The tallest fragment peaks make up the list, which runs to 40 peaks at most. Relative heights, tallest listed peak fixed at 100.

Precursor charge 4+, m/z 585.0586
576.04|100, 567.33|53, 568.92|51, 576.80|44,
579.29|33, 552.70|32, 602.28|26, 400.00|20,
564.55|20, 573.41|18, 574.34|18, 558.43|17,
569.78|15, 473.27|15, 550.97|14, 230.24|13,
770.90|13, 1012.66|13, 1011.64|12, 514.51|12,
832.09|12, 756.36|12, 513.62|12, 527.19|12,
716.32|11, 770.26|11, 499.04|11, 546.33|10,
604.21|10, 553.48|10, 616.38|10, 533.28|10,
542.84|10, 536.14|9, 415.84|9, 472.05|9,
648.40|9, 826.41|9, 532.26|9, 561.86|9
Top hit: (tmt)-TTTAAGSSHSRPGVPVEGSPGR
Est. probability: 90%
Theoretical neutral mass: 2336.2036 Da | Mass error: +0.7 ppm | Intensity explained: 17% | Bonds covered: 7 of 21 | From protein: Metal transporter CNNM3 (CNNM3, Q8NE01) | Position in protein: 682-703 | Protein's organism: Homo sapiens | Neutral mass: 2336.205 Da | Residues whose order the peaks leave open: T1-T3, H9-V14, P15-V16, G18-R22
Peak annotations: 602.28 is y6; 400.00 is y8++; 473.27 is y5; 770.90 is b14++; 832.09 is y17++; 716.32 is y14++; 604.21 is b4 or y12++; 533.28 is b3; 536.14 is y16+++

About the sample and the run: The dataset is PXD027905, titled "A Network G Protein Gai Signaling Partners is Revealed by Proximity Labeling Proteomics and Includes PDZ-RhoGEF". Material from Homo sapiens was analysed. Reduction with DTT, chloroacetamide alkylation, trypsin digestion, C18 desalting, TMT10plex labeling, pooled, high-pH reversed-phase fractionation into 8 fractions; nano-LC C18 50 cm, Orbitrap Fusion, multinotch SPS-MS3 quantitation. Protein cleavage by trypsin. MS/MS on Orbitrap Fusion, fragmentation by CID. MS2 resolution: low (0.5 m/z tolerance).